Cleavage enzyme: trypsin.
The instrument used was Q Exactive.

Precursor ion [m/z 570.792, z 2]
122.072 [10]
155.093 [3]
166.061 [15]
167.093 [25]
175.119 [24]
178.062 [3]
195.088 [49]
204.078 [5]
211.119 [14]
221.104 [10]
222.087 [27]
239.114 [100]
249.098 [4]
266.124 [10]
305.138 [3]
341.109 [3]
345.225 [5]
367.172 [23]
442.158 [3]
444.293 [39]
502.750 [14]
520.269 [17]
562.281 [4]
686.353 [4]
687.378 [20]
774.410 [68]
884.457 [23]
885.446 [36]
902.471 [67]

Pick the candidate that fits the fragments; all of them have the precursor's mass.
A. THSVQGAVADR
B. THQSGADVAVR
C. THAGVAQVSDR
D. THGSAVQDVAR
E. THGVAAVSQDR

Select B (THQSGADVAVR). Per candidate, the matched b and y ions number 4 for A, 9 for B, 6 for C, 6 for D and 4 for E.

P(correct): 0.99
Interpreted peaks: 175.119 [y1], 211.119 [a2], 221.104 [b2-H2O], 239.114 [b2], 266.124 [int(HQ)], 345.225 [y3], 367.172 [b3], 444.293 [y4], 520.269 [y10++], 562.281 [p-NH3++], 687.378 [y7], 774.410 [y8], 884.457 [y9-H2O], 885.446 [y9-NH3], 902.471 [y9]